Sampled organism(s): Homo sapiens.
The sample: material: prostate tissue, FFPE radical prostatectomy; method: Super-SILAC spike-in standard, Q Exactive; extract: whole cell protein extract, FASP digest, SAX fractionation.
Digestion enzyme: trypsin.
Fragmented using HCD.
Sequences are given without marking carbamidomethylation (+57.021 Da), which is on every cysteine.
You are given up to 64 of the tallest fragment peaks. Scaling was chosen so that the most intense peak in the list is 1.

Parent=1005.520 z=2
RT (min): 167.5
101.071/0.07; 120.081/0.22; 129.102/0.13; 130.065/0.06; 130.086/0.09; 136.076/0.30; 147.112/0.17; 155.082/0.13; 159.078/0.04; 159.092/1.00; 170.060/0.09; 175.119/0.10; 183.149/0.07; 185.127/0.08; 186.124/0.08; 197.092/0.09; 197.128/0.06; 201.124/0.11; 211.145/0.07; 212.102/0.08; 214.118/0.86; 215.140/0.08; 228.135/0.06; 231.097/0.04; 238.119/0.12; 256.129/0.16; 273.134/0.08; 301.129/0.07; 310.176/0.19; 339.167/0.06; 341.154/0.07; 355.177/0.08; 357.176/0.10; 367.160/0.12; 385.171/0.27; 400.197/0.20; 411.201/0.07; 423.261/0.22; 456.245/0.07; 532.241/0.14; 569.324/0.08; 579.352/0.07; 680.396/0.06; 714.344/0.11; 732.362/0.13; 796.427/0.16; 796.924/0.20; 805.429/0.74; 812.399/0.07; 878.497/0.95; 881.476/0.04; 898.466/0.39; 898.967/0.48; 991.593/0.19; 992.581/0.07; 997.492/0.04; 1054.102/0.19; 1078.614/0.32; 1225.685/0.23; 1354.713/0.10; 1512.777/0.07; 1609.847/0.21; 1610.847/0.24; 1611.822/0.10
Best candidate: VNWPGTEFSLPTTGVLYK with an M+1 precursor
P(correct): 0.90
Lower-ranked matches: none
Modifications: none; Molecular formula: C95H141N21O27; Theoretical neutral mass: 2008.0306 Da; Matched intensity: 83%; Stretches of unproven order: V1-N2, G5-T6, P11-T12, G14-V15
Peak annotations:
159.09,imm(W)
878.50,y8
214.12,b2
805.43,y15 2+
898.97,y16 2+ M+1
898.47,y16 2+
1078.61,y10
136.08,imm(Y)
385.17,internal PGTE
1610.85,y15 M+1
1225.69,y11
423.26,y3
120.08,imm(F)
1609.85,y15
400.20,b3
796.92,y15-NH3 2+
310.18,y2
991.59,y9
147.11,y1
256.13,internal PGT
796.43,y15-H2O 2+
532.24,internal PGTEF
155.08,internal PG
129.10,y1-H2O
238.12,internal PGT-H2O
201.12,internal SL
1354.71,y12
357.18,internal PTTG
130.09,y1-NH3
197.09,b2-NH3
273.13,internal NW-CO
186.12,a2
456.25,internal PTTGV
1512.78,y14
579.35,y5
301.13,internal NW
183.15,internal LP-CO
211.15,internal LP
680.40,y6
159.08,internal GT
231.10,internal TE